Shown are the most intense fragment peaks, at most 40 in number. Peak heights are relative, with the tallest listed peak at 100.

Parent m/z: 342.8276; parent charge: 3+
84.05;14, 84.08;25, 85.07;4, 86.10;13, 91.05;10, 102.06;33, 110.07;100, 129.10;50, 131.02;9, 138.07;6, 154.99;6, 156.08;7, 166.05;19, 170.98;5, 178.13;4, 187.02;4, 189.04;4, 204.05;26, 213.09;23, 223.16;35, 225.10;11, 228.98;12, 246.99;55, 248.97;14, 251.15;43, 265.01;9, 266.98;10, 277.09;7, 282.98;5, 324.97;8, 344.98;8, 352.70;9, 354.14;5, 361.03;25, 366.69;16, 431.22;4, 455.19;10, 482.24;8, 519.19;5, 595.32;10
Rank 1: HLKESHEM(+15.99) (prob. 0.99)
Precursor error: +0.9 ppm
Peaks accounted for: 84.05 [imm E-H2O], 84.08 [imm K-NH3], 86.10 [imm L/I], 102.06 [imm E], 110.07 [imm H], 166.05 [y1], 223.16 [a2], 251.15 [b2], 277.09 [y2-H2O], 354.14 [ESH internal], 366.69 [b6^2+], 431.22 [b7^2+], 455.19 [y4-CH4SO], 482.24 [KESH internal], 519.19 [y4], 595.32 [b5]

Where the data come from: Biological source: Homo sapiens. Sample conditions: extract: MHC class I immunoprecipitated peptides. The experiment did not involve protease digestion of the sample. The spectra were recorded on orbitrap.